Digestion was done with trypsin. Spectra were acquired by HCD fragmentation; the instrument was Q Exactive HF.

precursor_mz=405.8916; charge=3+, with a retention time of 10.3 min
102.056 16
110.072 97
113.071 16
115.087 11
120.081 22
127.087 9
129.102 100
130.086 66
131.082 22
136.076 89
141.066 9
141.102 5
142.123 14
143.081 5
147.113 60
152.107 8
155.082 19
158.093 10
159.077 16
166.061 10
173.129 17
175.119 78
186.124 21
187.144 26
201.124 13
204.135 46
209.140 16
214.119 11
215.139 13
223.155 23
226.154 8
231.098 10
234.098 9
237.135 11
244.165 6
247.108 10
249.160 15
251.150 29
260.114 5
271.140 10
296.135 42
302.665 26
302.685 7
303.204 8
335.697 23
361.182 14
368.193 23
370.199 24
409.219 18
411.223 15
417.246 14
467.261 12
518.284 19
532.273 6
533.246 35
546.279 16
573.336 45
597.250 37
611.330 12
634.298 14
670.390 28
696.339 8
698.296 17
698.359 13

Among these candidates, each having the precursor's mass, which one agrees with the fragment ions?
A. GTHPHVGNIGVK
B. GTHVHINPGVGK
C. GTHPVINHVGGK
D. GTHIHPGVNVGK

Answer D: GTHIHPGVNVGK. Tally of matched b and y ions: 5 for A, 7 for B, 6 for C and 12 for D.

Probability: 99%
Ions assigned: H immonium at 110.072 | y1-H2O at 129.102 | y1-NH3 at 130.086 | a2 at 131.082 | b2-H2O at 141.066 | y1 at 147.113 | y3 2+ at 152.107 | b2 at 159.077 | y2-H2O at 186.124 | y2 at 204.135 | int(GVN) at 271.140 | b3 at 296.135 | y3 at 303.204 | y7 2+ at 335.697 | int(PGVN) at 368.193 | b4 at 409.219 | y4 at 417.246 | int(PGVNV) at 467.261 | a5 at 518.284 | b5 at 546.279 | y6 at 573.336 | y7 at 670.390